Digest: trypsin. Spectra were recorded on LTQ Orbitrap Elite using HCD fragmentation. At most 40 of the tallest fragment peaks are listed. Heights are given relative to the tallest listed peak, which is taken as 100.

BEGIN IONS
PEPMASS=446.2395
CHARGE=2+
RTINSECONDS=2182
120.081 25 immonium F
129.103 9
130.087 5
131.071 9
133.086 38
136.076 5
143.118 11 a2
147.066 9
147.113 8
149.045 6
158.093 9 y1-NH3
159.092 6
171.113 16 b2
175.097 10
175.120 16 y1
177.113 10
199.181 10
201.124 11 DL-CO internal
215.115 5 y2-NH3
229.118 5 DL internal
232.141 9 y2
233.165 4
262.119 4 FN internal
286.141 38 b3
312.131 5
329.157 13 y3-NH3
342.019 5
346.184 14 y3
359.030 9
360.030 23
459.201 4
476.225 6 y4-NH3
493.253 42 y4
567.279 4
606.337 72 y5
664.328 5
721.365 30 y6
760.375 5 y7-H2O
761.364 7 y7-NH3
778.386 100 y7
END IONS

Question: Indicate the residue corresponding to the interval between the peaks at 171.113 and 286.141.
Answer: For a gap of 115.028, the match is aspartate (D), with residue mass 115.027.

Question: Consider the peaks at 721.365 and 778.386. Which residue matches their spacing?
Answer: A residue mass of 57.021, that of glycine (G), matches the observed gap of 57.021.

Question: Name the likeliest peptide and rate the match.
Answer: IGDLFNGR - very strong, 99%

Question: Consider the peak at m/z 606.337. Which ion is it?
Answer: m/z 606.337 is labelled y5, which refers to the last 5 residues (LFNGR), charge 1+.

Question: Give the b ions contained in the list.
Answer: b2 and b3.